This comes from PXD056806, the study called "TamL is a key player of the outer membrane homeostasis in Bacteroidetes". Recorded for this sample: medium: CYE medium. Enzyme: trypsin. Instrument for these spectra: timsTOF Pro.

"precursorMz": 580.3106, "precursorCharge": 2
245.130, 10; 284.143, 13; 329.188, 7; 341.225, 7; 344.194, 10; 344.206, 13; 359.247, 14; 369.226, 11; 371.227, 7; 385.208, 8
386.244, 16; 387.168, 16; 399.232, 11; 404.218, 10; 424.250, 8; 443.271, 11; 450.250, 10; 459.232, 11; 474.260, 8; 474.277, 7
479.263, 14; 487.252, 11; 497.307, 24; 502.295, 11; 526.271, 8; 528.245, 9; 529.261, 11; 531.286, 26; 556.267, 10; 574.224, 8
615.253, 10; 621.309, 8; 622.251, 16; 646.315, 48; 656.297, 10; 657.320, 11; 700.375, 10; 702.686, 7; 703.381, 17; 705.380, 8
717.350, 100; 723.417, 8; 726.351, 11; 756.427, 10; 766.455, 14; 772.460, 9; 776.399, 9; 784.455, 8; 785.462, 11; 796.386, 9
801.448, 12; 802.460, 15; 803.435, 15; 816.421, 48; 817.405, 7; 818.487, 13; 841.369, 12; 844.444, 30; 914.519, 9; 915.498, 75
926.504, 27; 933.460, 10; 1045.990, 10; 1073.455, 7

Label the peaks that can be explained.
245.13 is b2 | 344.21 is b3 | 359.25 is y3 | 385.21 is int(VVAD) | 443.27 is b4 | 474.26 is y4 | 531.29 is y5 | 646.32 is y6 | 717.35 is y7 | 816.42 is y8 | 915.50 is y9

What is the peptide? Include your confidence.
{"MIVVADGDIAR": "99%"}